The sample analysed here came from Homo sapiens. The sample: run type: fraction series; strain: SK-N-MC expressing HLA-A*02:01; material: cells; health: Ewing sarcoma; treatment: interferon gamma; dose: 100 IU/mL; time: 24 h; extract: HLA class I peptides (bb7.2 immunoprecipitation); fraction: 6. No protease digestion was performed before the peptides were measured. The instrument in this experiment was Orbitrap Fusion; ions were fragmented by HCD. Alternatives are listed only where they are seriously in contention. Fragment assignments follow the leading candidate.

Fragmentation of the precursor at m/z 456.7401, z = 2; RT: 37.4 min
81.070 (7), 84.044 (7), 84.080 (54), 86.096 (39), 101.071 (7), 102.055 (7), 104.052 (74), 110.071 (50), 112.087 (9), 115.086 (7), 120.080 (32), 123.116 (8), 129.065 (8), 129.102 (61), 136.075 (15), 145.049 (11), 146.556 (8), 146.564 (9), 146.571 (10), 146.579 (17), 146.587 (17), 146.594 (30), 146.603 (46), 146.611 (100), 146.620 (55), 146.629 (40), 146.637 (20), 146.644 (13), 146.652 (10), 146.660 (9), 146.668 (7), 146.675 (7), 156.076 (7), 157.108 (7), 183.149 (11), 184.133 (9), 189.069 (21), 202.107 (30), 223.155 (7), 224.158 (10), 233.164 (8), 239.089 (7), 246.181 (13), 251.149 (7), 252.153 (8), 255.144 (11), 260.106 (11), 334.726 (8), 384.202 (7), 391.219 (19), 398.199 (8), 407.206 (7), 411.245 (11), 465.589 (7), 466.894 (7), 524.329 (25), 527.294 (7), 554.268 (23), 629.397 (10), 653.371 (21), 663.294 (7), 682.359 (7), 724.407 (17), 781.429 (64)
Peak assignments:
84.044	imm(E-18)
86.096	imm(L/I)
102.055	imm(E)
104.052	imm(M)
110.071	imm(H)
112.087	imm(R-17)
189.069	b2
255.144	y2
260.106	b3
391.219	y7(2+)
398.199	b7(2+)
411.245	y3
524.329	y4
653.371	y5
724.407	y6
781.429	y7
Best candidate: MGAEIRHV
Certainty: tentative, 60%
Could also be: MGAELRHV, doubtful, 35%
The sequence fits with Ile and with Leu.
Observed mass: 911.466 Da